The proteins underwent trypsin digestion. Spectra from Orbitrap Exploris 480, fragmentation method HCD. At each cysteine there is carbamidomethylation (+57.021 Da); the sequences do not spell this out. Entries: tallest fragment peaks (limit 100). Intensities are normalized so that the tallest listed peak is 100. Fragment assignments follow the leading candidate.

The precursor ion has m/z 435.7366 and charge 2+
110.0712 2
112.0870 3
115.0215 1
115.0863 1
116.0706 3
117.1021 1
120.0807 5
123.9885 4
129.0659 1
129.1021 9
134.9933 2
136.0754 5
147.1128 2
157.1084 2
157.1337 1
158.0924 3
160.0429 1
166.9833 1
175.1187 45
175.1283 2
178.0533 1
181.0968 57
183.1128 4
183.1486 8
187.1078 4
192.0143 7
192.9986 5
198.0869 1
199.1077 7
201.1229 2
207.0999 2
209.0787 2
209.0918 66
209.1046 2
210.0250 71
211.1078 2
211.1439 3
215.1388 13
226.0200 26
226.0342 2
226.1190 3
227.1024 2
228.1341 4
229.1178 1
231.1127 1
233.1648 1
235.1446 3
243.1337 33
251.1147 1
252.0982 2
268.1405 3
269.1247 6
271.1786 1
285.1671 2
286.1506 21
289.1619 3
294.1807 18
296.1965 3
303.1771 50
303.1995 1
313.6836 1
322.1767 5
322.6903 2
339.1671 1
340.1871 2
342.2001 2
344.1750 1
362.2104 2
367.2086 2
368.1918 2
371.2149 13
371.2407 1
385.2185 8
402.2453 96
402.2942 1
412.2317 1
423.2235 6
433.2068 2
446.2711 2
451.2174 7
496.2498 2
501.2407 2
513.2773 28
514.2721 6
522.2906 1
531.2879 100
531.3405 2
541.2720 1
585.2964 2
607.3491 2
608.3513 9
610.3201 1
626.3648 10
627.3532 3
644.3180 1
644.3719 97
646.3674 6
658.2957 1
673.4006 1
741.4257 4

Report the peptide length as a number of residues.
7 residues.

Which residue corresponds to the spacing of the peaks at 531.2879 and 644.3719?
Taking the difference yields 113.0840, in agreement with leucine or isoleucine (L/I), residue mass 113.0841.

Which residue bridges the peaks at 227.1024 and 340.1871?
gap=113.0847; residue=leucine or isoleucine (L/I); residue mass=113.0841

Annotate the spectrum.
531.2879 is y4; 644.3719 is y5; 402.2453 is y3; 209.0918 is b2-H2O; 303.1771 is y2; 175.1187 is y1; 243.1337 is internal LE; 513.2773 is y4-H2O; 286.1506 is y2-NH3; 371.2149 is y6²⁺; 215.1388 is internal LE-CO; 626.3648 is y5-H2O; 385.2185 is y3-NH3; 183.1486 is internal PL-CO; 451.2174 is b4-H2O; 199.1077 is a2; 322.1767 is b3-H2O; 228.1341 is internal VQ; 741.4257 is y6; 158.0924 is y1-NH3; 112.0870 is imm R-NH3; 211.1439 is internal PL; 285.1671 is y2-H2O; 201.1229 is internal EV-CO; 342.2001 is internal LEV; 211.1078 is internal EV-H2O; 322.6903 is y5²⁺; 362.2104 is y6-H2O²⁺; 227.1024 is b2; 157.1084 is y1-H2O; 340.1871 is b3; 229.1178 is internal EV; 313.6836 is y5-H2O²⁺

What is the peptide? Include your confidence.
EPLEVQR
Conf.: firm, 99%

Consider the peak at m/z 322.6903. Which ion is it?
Ion y5²⁺ is the peak at m/z 322.6903: the last 5 residues (LEVQR), charge 2+.

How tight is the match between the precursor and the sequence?
Calculated m/z: 435.7376; error: -2.3 ppm.

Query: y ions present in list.
y1, y2, y3, y4, y5 and y6.